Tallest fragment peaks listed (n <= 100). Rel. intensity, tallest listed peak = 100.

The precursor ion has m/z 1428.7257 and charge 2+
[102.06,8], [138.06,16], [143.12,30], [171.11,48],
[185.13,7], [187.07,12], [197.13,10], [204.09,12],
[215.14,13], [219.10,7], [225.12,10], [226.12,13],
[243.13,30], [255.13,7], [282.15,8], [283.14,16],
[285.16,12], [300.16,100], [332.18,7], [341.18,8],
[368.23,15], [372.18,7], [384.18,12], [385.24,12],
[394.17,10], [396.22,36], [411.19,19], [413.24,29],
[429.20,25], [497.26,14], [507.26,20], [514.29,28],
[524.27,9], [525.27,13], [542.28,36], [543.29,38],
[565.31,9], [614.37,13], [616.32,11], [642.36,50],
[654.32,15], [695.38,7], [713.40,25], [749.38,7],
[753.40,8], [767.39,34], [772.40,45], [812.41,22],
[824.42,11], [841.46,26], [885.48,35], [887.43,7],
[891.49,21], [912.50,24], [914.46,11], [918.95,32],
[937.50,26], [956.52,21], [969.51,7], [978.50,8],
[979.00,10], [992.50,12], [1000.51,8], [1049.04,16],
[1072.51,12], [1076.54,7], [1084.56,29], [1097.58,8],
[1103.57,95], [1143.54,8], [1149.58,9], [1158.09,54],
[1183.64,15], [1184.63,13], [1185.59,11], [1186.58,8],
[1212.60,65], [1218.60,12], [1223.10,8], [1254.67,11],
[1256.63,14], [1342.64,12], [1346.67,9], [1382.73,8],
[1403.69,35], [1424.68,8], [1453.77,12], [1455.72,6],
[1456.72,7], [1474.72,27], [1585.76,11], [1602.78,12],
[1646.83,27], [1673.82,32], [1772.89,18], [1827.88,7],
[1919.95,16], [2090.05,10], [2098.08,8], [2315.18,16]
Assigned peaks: 102.06 Imm-E, 143.12 a2, 171.11 b2, 185.13 int. IA, 187.07 int. AD, 215.14 int. LE-CO, 219.10 y2, 225.12 int. LE-H2O, 226.12 int. PGA, 243.13 int. LE, 282.15 b3-H2O, 283.14 int. PGAG, 285.16 int. QGV, 300.16 b3, 332.18 y3, 341.18 int. PDK, 372.18 int. ELE, 385.24 a4, 396.22 int. PGAGL, 413.24 b4, 514.29 a5, 524.27 b5-H2O, 542.28 b5, 543.29 int. PGAGLF, 749.38 b8-H2O, 767.39 b8, 824.42 b9, 891.49 y8, 937.50 b10, 1084.56 b11, 1103.57 y10, 1149.58 y24-NH3 2+, 1158.09 y24 2+, 1183.64 b12, 1218.60 y11, 1254.67 b13, 1346.67 y13, 1382.73 b14, 1403.69 y14, 1453.77 b15, 1456.72 y15-H2O, 1474.72 y15, 1585.76 y16-NH3, 1602.78 y16, 1673.82 y17, 1772.89 y18, 1919.95 y19, 2090.05 y21, 2315.18 y24
Hits:
- GLELEPGAGLFVAQAGGADPDKFQGVIAE 99%
Modified residues: none | Precursor error: +0.9 ppm | Share of listed intensity explained: 57% | Bonds covered: 18 of 28 | From protein: Collagen alpha-1(XVIII) chain (COL18A1, P39060) | Organism: Homo sapiens | Precursor neutral mass: 2855.437 Da

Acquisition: organism=Homo sapiens. Sample conditions: material: kidney tissue; method: LC-MS/MS, Q Exactive HF. Precursors were fragmented using HCD.